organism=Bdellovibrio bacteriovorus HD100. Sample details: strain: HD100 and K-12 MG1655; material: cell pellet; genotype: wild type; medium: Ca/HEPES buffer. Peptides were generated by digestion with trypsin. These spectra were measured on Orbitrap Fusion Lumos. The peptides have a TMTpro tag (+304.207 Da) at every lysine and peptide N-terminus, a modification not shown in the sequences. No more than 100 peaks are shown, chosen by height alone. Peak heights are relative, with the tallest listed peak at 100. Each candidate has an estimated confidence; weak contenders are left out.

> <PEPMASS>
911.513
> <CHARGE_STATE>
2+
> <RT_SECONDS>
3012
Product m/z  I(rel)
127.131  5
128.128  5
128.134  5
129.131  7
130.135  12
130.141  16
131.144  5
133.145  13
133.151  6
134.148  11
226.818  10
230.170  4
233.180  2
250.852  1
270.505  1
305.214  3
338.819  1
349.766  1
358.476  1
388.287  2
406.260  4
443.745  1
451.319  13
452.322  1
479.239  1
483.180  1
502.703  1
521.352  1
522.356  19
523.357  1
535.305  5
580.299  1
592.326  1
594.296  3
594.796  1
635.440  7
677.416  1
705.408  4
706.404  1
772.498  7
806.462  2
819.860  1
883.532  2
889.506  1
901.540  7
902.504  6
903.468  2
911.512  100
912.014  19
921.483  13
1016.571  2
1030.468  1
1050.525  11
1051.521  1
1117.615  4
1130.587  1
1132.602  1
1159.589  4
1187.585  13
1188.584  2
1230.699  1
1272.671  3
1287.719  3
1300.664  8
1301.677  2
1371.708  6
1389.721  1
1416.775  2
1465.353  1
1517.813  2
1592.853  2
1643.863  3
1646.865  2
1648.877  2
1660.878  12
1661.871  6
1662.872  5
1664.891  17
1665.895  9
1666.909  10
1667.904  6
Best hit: TEGLTDEHIAK
Conf.: secure
Molecular formula: C67[13C]14H134N16[15N]4O26
Theoretical neutral mass: 1821.0129 Da
Explained intensity: 77%
Bonds covered: 10 of 10
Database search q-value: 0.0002
Measured neutral mass: 1821.011 Da
Order not shown by the fragments: none
Labelled peaks: y1+ at 451.319, y2+ at 522.356, y3+ at 635.440, y4+ at 772.498, y5+ at 901.540, y6+ at 1016.571, y7+ at 1117.615, y8+ at 1230.699, y9+ at 1287.719, b1+ at 406.260, b2+ at 535.305, b3+ at 592.326, b4+ at 705.408, b5+ at 806.462, b6+ at 921.483, b7+ at 1050.525, b8+ at 1187.585, b8++ at 594.296, b9+ at 1300.664, b10+ at 1371.708, y5-H2O+ at 883.532, b6-H2O+ at 903.468, a4+ at 677.416, a8+ at 1159.589, a9+ at 1272.671, precursor-H2O++ at 902.504, precursor++ at 911.512, internal-TDEH at 483.180, intact tag at 305.214, tag reporter at 127.131, tag reporter at 128.128, tag reporter at 128.134, tag reporter at 129.131, tag reporter at 130.135, tag reporter at 130.141, tag reporter at 131.144, tag reporter at 133.145, tag reporter at 133.151, tag reporter at 134.148, y1+ M+1 at 452.322, y2+ M+1 at 523.357, b8++ M+1 at 594.796, precursor++ M+1 at 912.014, b7+ M+1 at 1051.521, b8+ M+1 at 1188.584, b9+ M+1 at 1301.677